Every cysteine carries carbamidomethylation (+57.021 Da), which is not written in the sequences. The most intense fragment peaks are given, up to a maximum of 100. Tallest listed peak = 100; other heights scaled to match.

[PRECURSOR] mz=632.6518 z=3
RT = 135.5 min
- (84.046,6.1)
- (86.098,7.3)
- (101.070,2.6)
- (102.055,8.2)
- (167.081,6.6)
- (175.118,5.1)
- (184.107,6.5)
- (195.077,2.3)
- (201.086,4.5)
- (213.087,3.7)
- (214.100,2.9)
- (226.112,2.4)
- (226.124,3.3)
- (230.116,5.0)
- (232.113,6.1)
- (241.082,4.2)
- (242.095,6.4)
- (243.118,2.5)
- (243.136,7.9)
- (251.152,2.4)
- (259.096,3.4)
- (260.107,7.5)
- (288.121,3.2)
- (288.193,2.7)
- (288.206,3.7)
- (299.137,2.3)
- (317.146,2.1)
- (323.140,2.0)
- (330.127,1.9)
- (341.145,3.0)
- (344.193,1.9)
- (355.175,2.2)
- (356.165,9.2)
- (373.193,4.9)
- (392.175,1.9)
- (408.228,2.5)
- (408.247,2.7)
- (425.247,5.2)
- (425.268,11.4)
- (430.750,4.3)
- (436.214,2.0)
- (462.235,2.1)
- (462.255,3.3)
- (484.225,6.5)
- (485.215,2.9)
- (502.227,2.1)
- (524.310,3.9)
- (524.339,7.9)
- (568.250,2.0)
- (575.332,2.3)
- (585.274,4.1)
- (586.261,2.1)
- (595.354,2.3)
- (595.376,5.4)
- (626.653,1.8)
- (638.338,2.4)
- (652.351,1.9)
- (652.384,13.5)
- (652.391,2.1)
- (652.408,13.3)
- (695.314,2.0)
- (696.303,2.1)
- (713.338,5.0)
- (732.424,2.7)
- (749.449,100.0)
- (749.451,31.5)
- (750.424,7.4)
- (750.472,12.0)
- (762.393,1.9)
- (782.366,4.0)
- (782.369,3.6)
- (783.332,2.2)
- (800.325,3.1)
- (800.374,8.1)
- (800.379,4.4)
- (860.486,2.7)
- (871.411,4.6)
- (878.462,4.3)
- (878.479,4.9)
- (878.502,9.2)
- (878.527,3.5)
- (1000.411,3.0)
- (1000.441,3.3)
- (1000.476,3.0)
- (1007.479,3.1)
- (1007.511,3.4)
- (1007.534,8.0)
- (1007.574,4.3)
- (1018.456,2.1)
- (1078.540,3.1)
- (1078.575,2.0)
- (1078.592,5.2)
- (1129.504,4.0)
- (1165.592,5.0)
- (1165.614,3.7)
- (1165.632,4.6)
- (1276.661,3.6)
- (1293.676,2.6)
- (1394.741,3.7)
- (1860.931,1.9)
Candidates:
#1 QMLETQSAEEPGAVHLR - 99%
Molecular formula: C79H130N24O28S; Precursor error: +6.8 ppm; Explained intensity: 61%; Backbone bonds with an ion: 15 of 16; Residues the ladder does not order: Q1-M2
Ion assignments:
749.449 → y7
425.268 → y3
356.165 → b3-NH3
102.055 → imm(E)
800.374 → b7-H2O
1007.534 → y9
243.136 → LE internal
524.339 → y4
260.107 → b2
86.098 → imm(L/I)
484.225 → b4-H2O
242.095 → b2-H2O
232.113 → a2
84.046 → imm(E-H2O)
595.376 → y5
175.118 → y1
230.116 → TQ internal
713.338 → b6-H2O
1165.592 → y11
878.479 → y8
373.193 → b3
871.411 → b8-H2O
201.086 → AE internal
430.750 → y8-H2O++
241.082 → EE-H2O internal
585.274 → b5-H2O
1129.504 → b10-H2O
288.206 → y2
1394.741 → y13
1276.661 → y12-NH3
259.096 → EE internal
1000.441 → b9-H2O
462.255 → PGAVH internal
226.124 → PGA internal
288.121 → SAE internal
485.215 → b4-NH3
732.424 → y7-NH3
860.486 → y8-H2O
101.070 → a1
1293.676 → y12
408.228 → y3-NH3
251.152 → HL internal
638.338 → y12-H2O++
575.332 → PGAVHL internal
299.137 → TQS-H2O internal
355.175 → b3-H2O
652.391 → y6
502.227 → b4
317.146 → TQS internal
586.261 → b5-NH3
1018.456 → b9
1078.575 → y10
762.393 → y14++
330.127 → AEE internal
626.653 → parent-H2O+++

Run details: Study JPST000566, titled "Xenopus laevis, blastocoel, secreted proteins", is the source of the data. The sample was sourced from Xenopus laevis. Proteome analysis of blastocoel fluid from Xenopus laevis embryos to identify secreted proteins, using sensitive nanoLC-MS/MS with miniaturized spray columns. Digested with trypsin.